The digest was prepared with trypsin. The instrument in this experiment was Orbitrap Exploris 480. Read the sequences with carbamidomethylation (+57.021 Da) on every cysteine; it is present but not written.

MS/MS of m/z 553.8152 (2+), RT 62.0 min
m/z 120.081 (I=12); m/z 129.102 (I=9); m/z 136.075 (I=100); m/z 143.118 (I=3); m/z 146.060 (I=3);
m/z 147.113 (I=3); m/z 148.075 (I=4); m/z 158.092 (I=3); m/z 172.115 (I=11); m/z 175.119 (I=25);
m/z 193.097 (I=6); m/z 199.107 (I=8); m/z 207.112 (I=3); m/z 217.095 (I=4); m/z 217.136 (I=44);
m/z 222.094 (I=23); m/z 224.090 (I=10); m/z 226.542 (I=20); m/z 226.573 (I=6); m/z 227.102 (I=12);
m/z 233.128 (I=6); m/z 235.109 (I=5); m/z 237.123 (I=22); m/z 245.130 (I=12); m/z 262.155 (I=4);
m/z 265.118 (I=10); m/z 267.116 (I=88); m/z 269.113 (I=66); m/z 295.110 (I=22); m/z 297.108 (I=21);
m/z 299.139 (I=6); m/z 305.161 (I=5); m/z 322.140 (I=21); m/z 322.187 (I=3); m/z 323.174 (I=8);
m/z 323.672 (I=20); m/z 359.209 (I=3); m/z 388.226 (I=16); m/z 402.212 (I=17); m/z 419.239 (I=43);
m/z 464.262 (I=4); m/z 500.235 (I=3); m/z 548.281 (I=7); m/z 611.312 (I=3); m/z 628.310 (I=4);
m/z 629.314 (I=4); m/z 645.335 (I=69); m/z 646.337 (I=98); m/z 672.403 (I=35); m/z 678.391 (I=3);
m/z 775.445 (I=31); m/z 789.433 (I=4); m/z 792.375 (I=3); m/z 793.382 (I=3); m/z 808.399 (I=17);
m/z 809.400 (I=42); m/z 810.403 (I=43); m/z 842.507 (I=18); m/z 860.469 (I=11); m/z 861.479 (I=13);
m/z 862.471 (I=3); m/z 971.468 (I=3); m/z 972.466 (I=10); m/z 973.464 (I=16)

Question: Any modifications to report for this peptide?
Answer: No.

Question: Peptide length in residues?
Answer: 10 residues in total.

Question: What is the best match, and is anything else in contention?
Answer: TYGLPVTISR
How sure: 98%

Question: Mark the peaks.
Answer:
175.119 → y1
672.403 → y6
842.507 → y8
265.118 → b2
322.140 → b3
158.092 → y1-17
237.123 → a2
136.075 → Y immonium

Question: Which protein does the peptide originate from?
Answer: dTDP-glucose 4,6-dehydratase (Ferpe_0118, H9U9T5), residues 170 to 179.

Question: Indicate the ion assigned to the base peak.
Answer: Peak m/z 136.075 -> Y immonium: the immonium ion of tyrosine.